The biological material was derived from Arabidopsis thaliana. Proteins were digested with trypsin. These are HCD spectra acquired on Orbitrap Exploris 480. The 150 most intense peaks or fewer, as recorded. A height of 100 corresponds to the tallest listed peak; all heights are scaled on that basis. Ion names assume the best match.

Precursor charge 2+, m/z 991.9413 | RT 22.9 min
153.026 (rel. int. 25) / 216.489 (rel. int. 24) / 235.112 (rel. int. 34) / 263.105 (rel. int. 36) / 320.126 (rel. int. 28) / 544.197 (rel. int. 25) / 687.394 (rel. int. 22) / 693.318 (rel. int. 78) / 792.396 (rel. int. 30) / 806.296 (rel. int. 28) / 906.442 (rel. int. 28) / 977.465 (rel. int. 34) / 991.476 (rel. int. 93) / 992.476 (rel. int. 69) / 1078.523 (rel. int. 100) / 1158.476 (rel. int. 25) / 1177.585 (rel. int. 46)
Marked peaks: 235.112 [a2], 263.105 [b2], 320.126 [b3], 693.318 [y8], 792.396 [y9], 806.296 [b7], 906.442 [y10], 977.465 [y11], 1078.523 [y12], 1177.585 [y13]
Candidate sequences:
1) M(diox)VGENNEVTANVGGGSSSNK (0.40)
2) another sequence or form (0.60)
Precursor neutral mass: 1981.868 Da